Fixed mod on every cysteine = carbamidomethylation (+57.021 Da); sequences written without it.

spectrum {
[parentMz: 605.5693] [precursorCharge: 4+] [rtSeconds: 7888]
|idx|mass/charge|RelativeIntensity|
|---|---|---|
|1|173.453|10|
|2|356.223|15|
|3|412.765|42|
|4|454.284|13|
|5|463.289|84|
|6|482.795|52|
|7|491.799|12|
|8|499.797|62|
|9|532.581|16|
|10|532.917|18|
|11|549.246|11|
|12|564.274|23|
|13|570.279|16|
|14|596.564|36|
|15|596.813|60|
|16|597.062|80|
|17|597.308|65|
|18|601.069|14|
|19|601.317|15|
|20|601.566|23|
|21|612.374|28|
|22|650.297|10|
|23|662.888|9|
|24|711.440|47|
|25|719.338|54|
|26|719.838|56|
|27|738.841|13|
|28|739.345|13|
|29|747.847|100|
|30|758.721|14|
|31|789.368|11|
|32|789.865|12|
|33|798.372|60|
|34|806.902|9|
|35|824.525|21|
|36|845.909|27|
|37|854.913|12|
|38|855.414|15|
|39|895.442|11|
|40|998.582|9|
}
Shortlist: {"KGDVVIVLTGWRPGSGFTNT[Formyl]MR": "unlikely"}
Observed mass: 2418.248 Da
Annotated peaks: 356.223 is b7(2+), 412.765 is b8(2+), 454.284 is b9-H2O(2+), 463.289 is b9(2+), 482.795 is b10-H2O(2+), 491.799 is b10(2+), 532.581 is y14(3+), 532.917 is y14(3+) 13C, 549.246 is y4, 570.279 is y15(3+), 601.069 is prec-H2O(4+), 601.317 is prec-NH3(4+), 601.566 is prec-NH3(4+) 13C, 612.374 is b6, 650.297 is y5, 662.888 is b12(2+), 711.440 is b7, 719.338 is y12(2+), 719.838 is y12(2+) 13C, 738.841 is y13-H2O(2+), 739.345 is y13-H2O(2+) 13C, 747.847 is y13(2+), 789.368 is y14-H2O(2+), 789.865 is y14-NH3(2+), 798.372 is y14(2+), 824.525 is b8, 845.909 is y15-H2O(2+), 854.913 is y15(2+), 855.414 is y15(2+) 13C, 895.442 is y16-H2O(2+)

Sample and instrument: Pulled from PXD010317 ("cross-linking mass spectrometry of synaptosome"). The sample was sourced from Mus musculus. Synaptosomes/microsomes isolated by sucrose-gradient centrifugation, cross-linked with 1 mM DSSO, reduced, alkylated, Lys-C/trypsin digested, SCX fractionated; C18 reversed-phase LC on Orbitrap with CID-MS2-MS3-ETD-MS2 acquisition. The sample: run type: fraction series; strain: C57BL/6; material: hippocampus; extract: synaptosome fraction; treatment: DSSO cross-linking; fraction: SCX fraction 19. Proteolysis was carried out with trypsin. Spectra from LTQ Orbitrap Elite, fragmentation method CID.